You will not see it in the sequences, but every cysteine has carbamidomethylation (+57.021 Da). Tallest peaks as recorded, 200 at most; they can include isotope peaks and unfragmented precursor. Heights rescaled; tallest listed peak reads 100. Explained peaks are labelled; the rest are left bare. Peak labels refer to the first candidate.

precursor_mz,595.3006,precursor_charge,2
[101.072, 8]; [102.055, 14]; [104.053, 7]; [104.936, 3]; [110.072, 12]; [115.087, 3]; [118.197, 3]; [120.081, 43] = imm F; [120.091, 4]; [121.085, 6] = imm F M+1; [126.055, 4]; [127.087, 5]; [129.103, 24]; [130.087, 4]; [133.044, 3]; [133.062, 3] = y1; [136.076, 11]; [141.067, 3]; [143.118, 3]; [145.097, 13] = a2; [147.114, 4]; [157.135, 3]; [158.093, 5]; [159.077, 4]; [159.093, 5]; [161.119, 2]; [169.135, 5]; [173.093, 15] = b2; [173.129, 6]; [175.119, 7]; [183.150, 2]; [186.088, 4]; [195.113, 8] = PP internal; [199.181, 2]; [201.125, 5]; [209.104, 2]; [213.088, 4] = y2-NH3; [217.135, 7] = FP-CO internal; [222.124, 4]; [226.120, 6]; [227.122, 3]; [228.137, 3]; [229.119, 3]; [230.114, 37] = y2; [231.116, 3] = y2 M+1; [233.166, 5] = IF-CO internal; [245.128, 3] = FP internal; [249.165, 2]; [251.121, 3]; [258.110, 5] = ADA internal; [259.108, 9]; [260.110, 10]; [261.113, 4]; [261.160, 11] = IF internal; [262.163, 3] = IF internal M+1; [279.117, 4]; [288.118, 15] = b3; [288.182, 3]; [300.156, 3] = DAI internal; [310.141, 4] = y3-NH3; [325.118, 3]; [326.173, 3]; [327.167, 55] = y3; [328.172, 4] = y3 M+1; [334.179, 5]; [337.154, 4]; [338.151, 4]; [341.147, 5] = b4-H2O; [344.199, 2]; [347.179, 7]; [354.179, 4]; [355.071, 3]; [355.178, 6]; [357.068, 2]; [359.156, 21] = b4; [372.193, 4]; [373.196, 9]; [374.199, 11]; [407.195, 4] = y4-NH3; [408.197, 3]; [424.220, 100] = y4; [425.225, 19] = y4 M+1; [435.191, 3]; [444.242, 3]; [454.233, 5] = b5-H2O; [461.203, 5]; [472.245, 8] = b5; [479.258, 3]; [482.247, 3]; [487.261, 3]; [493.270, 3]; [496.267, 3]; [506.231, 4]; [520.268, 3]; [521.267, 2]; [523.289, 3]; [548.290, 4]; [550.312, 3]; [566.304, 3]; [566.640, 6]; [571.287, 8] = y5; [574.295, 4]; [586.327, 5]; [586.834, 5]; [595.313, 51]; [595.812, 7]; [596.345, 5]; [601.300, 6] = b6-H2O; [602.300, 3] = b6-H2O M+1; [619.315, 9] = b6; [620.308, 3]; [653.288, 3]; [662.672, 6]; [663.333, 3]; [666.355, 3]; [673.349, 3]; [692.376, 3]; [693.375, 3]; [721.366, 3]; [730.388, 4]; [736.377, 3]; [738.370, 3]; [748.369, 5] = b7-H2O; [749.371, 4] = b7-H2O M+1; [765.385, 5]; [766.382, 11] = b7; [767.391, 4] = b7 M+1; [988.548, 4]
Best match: TADAIFFPPPN [99%]
Theoretical neutral mass: 1188.5815 Da; Mass error: +4.3 ppm; Bond coverage: 9 of 10

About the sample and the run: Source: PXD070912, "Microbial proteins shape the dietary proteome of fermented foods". Conditions of this sample: material: tempeh; extract: SDS lysate, S-Trap tryptic peptides. Proteolytic enzyme: trypsin. Measured on Orbitrap Exploris 480 (HCD).